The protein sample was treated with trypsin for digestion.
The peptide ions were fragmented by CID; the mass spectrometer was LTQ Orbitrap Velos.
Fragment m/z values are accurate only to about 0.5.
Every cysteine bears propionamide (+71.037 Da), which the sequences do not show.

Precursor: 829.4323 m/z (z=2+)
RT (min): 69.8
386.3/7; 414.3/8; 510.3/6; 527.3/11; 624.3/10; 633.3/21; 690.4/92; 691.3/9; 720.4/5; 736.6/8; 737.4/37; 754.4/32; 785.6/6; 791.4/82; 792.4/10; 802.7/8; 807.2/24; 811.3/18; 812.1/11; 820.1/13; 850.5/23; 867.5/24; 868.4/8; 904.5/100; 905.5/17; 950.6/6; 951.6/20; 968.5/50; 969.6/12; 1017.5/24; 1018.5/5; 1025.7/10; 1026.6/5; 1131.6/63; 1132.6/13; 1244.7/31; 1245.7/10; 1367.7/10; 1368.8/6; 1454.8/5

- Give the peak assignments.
  m/z 386.3: a4
m/z 414.3: b4
m/z 510.3: b5-17
m/z 527.3: b5
m/z 624.3: b6-17
m/z 633.3: y6
m/z 690.4: y7
m/z 691.3: y7 isotope
m/z 736.6: y14(2+)
m/z 737.4: b7-17
m/z 754.4: b7
m/z 791.4: y8
m/z 792.4: y8 isotope
m/z 850.5: b8-17
m/z 867.5: b8
m/z 868.4: b8 isotope
m/z 904.5: y9
m/z 905.5: y9 isotope
m/z 950.6: b9-18
m/z 951.6: b9-17
m/z 968.5: b9
m/z 969.6: b9 isotope
m/z 1017.5: y10
m/z 1018.5: y10 isotope
m/z 1025.7: b10
m/z 1026.6: b10 isotope
m/z 1131.6: y11
m/z 1132.6: y11 isotope
m/z 1244.7: y12
m/z 1245.7: y12 isotope
m/z 1367.7: b13
m/z 1368.8: b13 isotope

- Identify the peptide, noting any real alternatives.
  {"GENIINIITGPNMSGK": "99%"}

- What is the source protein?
  DNA mismatch repair protein MutS (mutS, Q187T6), residues 611 to 626.